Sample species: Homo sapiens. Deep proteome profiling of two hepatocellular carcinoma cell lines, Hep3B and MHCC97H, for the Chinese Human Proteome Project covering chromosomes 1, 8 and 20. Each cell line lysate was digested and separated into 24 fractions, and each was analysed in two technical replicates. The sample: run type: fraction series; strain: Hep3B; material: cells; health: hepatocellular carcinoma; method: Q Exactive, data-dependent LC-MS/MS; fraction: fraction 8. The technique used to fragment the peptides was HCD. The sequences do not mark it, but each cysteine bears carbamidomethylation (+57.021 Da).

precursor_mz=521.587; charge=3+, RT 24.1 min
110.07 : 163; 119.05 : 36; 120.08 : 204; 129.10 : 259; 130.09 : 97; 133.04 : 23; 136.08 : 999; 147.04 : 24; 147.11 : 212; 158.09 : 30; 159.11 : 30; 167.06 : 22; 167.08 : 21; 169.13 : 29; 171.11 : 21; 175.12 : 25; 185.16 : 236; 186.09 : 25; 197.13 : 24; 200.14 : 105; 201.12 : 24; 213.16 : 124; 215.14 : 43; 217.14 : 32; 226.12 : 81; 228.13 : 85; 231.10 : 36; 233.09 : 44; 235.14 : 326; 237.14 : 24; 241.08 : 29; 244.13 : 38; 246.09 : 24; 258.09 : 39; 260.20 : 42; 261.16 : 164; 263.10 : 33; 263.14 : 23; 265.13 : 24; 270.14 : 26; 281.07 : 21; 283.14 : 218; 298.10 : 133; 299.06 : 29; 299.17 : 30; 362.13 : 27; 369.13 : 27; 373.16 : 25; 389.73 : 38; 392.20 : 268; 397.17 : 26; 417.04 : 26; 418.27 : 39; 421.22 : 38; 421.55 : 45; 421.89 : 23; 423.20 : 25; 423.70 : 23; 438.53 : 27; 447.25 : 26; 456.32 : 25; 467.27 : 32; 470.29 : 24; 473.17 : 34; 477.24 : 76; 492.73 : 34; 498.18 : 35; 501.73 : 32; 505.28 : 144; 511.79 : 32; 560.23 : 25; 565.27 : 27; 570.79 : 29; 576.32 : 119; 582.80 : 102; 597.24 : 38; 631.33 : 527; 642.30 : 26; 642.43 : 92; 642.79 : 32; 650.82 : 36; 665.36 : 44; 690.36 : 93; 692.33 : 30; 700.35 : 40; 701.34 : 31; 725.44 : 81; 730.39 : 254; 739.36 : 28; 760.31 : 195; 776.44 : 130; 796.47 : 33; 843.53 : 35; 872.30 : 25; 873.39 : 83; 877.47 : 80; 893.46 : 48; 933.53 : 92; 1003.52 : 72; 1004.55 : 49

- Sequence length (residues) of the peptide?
  A total of 13 residues.

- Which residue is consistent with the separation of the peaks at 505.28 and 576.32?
  A difference of 71.04 is observed; it matches alanine (A), residue mass 71.04.

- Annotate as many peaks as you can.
  147.11 [y1], 261.16 [y2], 392.20 [y3], 505.28 [y4], 576.32 [y5], 690.36 [y6], 1003.52 [y9], 570.79 [y10^2], 650.82 [y11^2], 700.35 [y12^2], 263.14 [b2], 560.23 [b4], 760.31 [b6], 873.39 [b7], 129.10 [y1-H2O], 130.09 [y1-NH3], 244.13 [y2-NH3], 642.30 [y11-NH3^2], 642.79 [b11-H2O^2], 235.14 [a2], 158.09 [NA-CO internal], 186.09 [NA internal], 200.14 [LN-CO internal], 228.13 [LN internal], 246.09 [MN internal], 298.10 [CH internal], 299.17 [LNA internal], 369.13 [CHA internal], 498.18 [CHAE internal], 110.07 [imm(H)], 133.04 [imm(C(cam))], 136.08 [imm(Y)]

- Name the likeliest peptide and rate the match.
  YVCHAELNAIMNK
P(correct): 99%

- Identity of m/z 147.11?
  m/z: 147.11 | Ion: y1 | Description: the last residue (K), charge 1+

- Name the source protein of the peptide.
  Deoxycytidylate deaminase (DCTD, P32321), residues 81 to 93.

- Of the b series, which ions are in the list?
  b2, b4, b6 and b7.